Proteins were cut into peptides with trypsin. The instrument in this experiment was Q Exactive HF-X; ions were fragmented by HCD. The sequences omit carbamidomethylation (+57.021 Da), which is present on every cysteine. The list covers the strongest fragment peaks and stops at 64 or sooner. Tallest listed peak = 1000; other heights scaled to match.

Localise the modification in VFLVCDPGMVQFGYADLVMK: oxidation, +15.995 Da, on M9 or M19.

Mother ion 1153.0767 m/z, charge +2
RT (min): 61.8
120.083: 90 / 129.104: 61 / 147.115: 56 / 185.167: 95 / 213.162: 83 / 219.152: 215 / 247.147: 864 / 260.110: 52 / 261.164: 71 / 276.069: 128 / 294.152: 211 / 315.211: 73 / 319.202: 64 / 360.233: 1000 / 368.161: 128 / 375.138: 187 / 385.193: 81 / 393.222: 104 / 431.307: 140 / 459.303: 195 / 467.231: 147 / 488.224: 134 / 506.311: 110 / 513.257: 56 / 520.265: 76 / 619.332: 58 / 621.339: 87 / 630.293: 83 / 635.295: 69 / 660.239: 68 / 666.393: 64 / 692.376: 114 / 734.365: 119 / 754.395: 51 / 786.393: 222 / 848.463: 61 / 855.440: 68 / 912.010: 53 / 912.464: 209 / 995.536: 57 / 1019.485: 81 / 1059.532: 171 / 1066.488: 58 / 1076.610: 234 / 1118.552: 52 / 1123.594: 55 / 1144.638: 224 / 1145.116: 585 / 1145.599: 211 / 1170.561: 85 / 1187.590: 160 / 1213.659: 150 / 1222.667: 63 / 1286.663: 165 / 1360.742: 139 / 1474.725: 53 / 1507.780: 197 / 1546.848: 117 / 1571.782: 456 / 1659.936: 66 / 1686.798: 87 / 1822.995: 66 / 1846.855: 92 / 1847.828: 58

Supporting ion data: y2 at 294.152, y8 at 912.464 and y9 at 1059.532. Fit: M19, not M9. The modified site is M19, giving VFLVCDPGMVQFGYADLVM(ox)K.

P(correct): 99%
Fragment assignments:
immonium F 120.083
y1-H2O 129.104
y1 147.115
LV-CO internal 185.167
LV internal 213.162
a2 219.152
b2 247.147
VC internal 260.110
FL internal 261.164
CD internal 276.069
y2 294.152
b3 360.233
VCD internal 375.138
PGMV internal 385.193
y3 393.222
a4 431.307
b4 459.303
LVCD internal 488.224
y4 506.311
PGMVQ internal 513.257
FLVC internal 520.265
b5 619.332
y5 621.339
y6 692.376
b6 734.365
y14-CH4SO²⁺ 754.395
y14²⁺ 786.393
y8-CH4SO 848.463
y7 855.440
y8 912.464
y9-CH4SO 995.536
b9 1019.485
y9 1059.532
b10 1118.552
y10-CH4SO 1123.594
y10-NH3 1170.561
y10 1187.590
y11-CH4SO 1222.667
y11 1286.663
y13 1474.725
y14-CH4SO 1507.780
y14 1571.782
y15 1686.798
y16 1846.855